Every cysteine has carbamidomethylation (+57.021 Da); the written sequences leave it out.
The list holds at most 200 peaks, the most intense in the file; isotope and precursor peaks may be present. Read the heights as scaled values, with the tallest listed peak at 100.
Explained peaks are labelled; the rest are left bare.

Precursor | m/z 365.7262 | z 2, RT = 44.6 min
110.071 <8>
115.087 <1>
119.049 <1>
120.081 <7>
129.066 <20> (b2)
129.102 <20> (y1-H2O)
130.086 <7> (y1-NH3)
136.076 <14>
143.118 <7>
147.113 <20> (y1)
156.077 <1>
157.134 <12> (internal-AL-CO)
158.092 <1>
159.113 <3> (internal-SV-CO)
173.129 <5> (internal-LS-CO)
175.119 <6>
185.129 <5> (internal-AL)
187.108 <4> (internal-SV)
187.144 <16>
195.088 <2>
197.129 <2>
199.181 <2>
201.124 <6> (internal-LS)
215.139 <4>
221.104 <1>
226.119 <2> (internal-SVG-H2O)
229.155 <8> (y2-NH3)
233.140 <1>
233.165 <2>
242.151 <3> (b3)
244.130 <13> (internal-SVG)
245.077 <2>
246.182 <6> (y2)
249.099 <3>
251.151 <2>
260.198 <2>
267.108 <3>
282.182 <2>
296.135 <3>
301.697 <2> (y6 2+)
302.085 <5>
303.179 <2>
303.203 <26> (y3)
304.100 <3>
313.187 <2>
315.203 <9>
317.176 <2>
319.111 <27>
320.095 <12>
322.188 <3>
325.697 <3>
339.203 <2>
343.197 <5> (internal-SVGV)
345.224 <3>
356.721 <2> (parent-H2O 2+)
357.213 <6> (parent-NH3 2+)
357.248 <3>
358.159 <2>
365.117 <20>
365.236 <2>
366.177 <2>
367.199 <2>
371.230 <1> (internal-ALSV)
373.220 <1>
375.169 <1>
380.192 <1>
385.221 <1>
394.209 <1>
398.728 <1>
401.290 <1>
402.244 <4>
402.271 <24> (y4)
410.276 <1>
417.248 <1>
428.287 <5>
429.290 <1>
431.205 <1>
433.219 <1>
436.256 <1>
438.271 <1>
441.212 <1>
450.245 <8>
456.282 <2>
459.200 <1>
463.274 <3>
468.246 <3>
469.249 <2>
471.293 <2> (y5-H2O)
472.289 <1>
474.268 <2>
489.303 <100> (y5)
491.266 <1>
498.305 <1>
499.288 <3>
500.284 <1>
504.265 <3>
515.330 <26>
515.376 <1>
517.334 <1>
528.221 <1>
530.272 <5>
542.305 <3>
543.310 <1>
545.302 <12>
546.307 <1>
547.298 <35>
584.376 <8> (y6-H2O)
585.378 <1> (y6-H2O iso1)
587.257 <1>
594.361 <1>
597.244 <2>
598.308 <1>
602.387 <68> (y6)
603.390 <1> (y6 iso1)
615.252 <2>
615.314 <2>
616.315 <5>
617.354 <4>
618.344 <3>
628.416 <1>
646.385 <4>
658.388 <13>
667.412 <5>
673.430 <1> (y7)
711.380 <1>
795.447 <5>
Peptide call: GALSVGVK (confidence 99%)
Formula: C32H59N9O10; Precursor mass error: -0.9 ppm; Explained intensity: 49%; Cleavages seen: 7 of 7; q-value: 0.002; Observed mass: 729.438 Da

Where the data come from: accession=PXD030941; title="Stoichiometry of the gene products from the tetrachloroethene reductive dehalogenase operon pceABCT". The sample was digested using trypsin. Analysis was carried out on Orbitrap Exploris 480.